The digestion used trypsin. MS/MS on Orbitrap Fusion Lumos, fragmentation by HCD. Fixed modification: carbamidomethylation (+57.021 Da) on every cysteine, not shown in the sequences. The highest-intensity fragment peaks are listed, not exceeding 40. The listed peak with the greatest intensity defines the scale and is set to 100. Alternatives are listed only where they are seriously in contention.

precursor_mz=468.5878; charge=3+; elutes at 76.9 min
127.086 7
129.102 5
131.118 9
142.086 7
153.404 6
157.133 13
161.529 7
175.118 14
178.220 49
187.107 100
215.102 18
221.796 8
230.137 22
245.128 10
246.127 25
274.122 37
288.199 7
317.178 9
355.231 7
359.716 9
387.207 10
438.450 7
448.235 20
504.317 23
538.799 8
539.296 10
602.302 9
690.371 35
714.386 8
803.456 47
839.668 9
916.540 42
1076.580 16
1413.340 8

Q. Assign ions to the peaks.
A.
175.118 y1+
187.107 a2+
215.102 b2+
246.127 internal IC-CO
274.122 internal IC
288.199 y2+
387.207 internal ICL
448.235 y3+
538.799 y7++
690.371 y4+
714.386 b6+
803.456 y5+
916.540 y6+
1076.580 y7+

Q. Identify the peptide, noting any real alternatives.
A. DVICLIK(gg)CLR (prob. 0.99)

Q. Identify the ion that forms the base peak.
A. m/z 187.107: a2+, the first 2 residues (DV), charge 1+, minus CO.